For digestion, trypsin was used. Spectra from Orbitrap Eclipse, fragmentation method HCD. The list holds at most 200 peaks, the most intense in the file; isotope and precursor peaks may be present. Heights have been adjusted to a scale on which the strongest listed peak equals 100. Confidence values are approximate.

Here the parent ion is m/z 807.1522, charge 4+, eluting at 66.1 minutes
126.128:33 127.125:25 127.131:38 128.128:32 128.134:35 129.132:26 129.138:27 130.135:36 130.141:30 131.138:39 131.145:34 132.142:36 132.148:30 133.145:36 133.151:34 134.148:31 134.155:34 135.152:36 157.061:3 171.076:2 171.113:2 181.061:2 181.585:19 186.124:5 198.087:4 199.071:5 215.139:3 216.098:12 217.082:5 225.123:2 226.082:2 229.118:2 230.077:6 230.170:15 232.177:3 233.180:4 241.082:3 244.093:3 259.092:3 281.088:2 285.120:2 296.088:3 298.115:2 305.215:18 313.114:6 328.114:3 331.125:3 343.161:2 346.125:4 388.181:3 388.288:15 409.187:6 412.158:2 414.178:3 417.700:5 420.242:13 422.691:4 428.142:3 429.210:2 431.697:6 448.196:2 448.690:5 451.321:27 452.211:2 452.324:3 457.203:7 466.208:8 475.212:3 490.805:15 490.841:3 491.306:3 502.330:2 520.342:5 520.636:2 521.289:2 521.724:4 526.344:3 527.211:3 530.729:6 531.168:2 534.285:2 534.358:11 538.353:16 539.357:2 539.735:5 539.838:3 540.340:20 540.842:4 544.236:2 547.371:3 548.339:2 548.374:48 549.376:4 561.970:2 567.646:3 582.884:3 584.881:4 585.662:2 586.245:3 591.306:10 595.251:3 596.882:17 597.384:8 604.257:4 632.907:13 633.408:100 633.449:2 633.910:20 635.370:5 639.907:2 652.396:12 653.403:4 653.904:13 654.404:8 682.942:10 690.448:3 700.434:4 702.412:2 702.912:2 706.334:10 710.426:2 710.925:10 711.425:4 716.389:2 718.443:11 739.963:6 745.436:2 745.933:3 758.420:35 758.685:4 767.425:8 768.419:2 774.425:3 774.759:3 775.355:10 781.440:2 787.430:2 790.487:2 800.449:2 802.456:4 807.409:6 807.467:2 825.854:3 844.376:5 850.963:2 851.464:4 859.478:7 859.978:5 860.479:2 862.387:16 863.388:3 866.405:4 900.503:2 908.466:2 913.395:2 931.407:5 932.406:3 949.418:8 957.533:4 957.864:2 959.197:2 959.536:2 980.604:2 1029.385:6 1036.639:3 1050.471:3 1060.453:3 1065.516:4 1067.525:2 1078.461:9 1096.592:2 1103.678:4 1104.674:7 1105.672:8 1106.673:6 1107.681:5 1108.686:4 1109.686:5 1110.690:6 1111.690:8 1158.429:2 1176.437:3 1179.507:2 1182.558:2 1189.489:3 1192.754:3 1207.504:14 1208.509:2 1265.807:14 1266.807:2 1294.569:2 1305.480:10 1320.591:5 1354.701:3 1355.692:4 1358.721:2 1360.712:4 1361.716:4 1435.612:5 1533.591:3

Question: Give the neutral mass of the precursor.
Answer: Subtract 1.00728 from the m/z and multiply the result by 4: 3224.580 Da.

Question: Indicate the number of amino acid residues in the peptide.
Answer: 20 residues long.

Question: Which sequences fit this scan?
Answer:
  [TMTpro]-K[TMTpro]NEVLNNS[Phospho]NNVEDGDNENSK[TMTpro] | 0.99

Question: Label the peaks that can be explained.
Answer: 131.138 [tag reporter], 127.131 [tag reporter], 132.142 [tag reporter], 135.152 [tag reporter], 130.135 [tag reporter], 133.145 [tag reporter], 128.134 [tag reporter], 133.151 [tag reporter], 131.145 [tag reporter], 134.155 [tag reporter], 126.128 [tag reporter], 128.128 [tag reporter], 134.148 [tag reporter], 132.148 [tag reporter], 130.141 [tag reporter], 451.321 [y1], 129.138 [tag reporter], 129.132 [tag reporter], 127.125 [tag reporter], 540.340 [b4++], 305.215 [cleaved tag], 596.882 [b5++], 538.353 [y2], 490.805 [b3++], 653.904 [b6++], 652.396 [y3], 710.925 [b7++], 654.404 [b6++ iso1], 597.384 [b5++ iso1], 859.478 [b10-H3PO4++], 859.978 [b10-H3PO4++ iso1], 520.342 [y2-H2O], 635.370 [y3-NH3], 540.842 [b4++ iso1], 653.403 [y3 iso1], 802.456 [b9-H3PO4++], 711.425 [b7++ iso1], 491.306 [b3++ iso1], 745.933 [b8-H3PO4++ iso1], 452.324 [y1 iso1], 1192.754 [b5], 781.440 [y4], 702.412 [b7-NH3++], 539.357 [y2 iso1], 1294.569 [y9-NH3], 1179.507 [y18-NH3++], 702.912 [b7-NH3++ iso1], 908.466 [b10++], 1182.558 [y8], 745.436 [b8-H3PO4++], 1067.525 [y7], 860.479 [b10-H3PO4++ iso2], 980.604 [b3]

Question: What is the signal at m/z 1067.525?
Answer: The peak at m/z 1067.525 is assigned to y7, which represents the last 7 residues (GDNENSK), charge 1+.